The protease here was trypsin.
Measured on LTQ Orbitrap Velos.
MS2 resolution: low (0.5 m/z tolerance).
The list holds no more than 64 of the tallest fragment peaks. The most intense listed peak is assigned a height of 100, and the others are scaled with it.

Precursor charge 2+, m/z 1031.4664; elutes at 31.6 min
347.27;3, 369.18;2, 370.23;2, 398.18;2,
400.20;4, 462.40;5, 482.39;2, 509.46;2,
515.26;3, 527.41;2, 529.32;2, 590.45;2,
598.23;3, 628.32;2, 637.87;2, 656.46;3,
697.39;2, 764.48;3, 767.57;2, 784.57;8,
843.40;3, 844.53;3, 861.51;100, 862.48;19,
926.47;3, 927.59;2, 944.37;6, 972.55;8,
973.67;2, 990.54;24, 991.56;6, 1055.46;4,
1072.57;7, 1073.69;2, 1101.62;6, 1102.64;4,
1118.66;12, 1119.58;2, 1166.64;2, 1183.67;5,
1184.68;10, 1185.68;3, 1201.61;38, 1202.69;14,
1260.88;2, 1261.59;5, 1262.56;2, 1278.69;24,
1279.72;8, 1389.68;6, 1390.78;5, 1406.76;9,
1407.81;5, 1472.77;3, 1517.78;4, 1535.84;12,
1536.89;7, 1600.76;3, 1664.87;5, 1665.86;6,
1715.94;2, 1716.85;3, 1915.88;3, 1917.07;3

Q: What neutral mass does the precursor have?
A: It comes to 2060.918 Da, via (m/z − 1.00728) × 2.

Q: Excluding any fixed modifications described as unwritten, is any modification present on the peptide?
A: Yes. Modification list: carbamidomethylation on C8 and propionamide on C12.

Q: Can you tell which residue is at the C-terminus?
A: It is lysine (K).

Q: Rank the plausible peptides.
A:
#1 VGQLEEQC[Carbamidomethyl]QEPC[Propionamide]QDTVK, highly likely

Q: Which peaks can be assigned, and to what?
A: 347.27 = y3, 462.40 = y4, 509.46 = b5-18, 527.41 = b5, 590.45 = y5, 656.46 = b6, 764.48 = y6, 767.57 = b7-17, 784.57 = b7, 861.51 = y7, 862.48 = y7 isotope, 926.47 = b8-18, 972.55 = y8-18, 990.54 = y8, 991.56 = y8 isotope, 1072.57 = b9, 1073.69 = b9 isotope, 1101.62 = y9-17, 1102.64 = y9-17 isotope, 1118.66 = y9, 1119.58 = y9 isotope, 1183.67 = b10-18, 1184.68 = b10-17, 1185.68 = b10-17 isotope, 1201.61 = b10, 1202.69 = b10 isotope, 1261.59 = y10-17, 1262.56 = y10-17 isotope, 1278.69 = y10, 1279.72 = y10 isotope, 1389.68 = y11-17, 1390.78 = y11-17 isotope, 1406.76 = y11, 1407.81 = y11 isotope, 1472.77 = b12, 1517.78 = y12-18, 1535.84 = y12, 1536.89 = y12 isotope, 1600.76 = b13, 1664.87 = y13, 1665.86 = y13 isotope, 1715.94 = b14, 1716.85 = b14 isotope, 1915.88 = b16, 1917.07 = b16 isotope